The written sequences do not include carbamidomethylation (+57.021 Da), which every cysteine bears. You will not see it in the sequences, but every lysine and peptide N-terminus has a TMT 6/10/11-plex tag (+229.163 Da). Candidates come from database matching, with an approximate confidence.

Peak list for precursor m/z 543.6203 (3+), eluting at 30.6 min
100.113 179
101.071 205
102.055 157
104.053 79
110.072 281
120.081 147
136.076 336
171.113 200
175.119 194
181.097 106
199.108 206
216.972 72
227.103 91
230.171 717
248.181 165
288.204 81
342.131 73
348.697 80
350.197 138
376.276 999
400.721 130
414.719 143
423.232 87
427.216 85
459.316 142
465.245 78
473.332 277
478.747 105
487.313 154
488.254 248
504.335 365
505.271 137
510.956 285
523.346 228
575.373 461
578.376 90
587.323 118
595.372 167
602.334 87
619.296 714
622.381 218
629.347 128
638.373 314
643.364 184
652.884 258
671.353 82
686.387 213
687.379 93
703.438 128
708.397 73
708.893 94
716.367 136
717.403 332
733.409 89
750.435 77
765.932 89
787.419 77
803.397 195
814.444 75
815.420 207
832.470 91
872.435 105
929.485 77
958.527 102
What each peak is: y1 = 376.276, y3 = 686.387, y4 = 814.444, b2 = 488.254, b3 = 619.296, b5 = 815.420, y2-64 = 459.316, y3-64 = 622.381, y4-64 = 750.435, a5 = 787.419, Imm-Q = 101.071, Imm-E = 102.055, Imm-M = 104.053, Imm-Y = 136.076, tag ion = 230.171
Likeliest peptide: EEMPVQYM(+15.99)K (0.99)
PTMs: oxidation on M8
Calculated mass: 1627.8355 Da
Error: +2.2 ppm
Share of listed intensity explained: 37%
Cleavages seen: 5 of 8
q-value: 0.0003
Precursor neutral mass: 1627.839 Da

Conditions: The material is from Rattus norvegicus. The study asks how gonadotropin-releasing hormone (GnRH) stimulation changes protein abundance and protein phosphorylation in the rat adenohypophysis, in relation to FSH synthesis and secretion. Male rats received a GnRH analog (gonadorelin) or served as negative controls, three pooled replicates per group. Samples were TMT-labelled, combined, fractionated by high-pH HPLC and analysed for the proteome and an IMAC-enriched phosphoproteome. Sample conditions: material: adenohypophysis; multiplexed conditions: negative control and GnRH (gonadorelin) treated. Proteins were proteolysed with trypsin. Fragmentation was carried out by HCD, with Q Exactive HF as the instrument.